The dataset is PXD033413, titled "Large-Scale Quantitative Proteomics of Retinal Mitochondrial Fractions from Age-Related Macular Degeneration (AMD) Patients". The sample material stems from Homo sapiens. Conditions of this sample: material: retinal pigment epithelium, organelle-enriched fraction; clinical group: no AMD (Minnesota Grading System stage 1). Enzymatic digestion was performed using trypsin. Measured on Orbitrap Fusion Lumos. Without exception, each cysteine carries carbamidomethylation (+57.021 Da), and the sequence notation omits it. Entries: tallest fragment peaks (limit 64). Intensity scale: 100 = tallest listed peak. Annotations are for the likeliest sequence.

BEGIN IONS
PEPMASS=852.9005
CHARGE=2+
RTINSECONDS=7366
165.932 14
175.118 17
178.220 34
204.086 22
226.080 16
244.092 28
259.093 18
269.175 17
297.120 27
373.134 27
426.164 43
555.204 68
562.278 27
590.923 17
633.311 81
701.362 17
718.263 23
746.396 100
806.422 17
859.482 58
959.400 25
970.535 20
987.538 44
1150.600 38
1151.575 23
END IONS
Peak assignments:
* 175.118 = y1 +R
* 562.278 = y4 +NSW
* 633.311 = y5 +A
* 746.396 = y6 +L
* 859.482 = y7 +I
* 987.538 = y8 +Q
* 1150.600 = y9 +Y
* 297.120 = b3 +(pyro)-QAN
* 426.164 = b4 +E
* 555.204 = b5 +E
* 718.263 = b6 +Y
* 959.400 = b8 +QI
* 226.080 = int(NE-H2O)
* 244.092 = int(NE)
* 259.093 = int(EE)
* 373.134 = int(NEE)
Putative peptide: (pyro)-QANEEYQILANSWR, high
Mods: cyclisation to pyroglutamate on the N-terminus
Elemental formula: C75H109N21O25
Precursor mass error: -2.3 ppm
Bond coverage: 9 of 13
Protein: Dolichyl-diphosphooligosaccharide--protein glycosyltransferase subunit TUSC3 (TUSC3, Q13454)
Position in protein: 104-117
Organism: Homo sapiens
Measured neutral mass: 1703.786 Da
Order not fixed by the main ion series: Q1-N3, N11-W13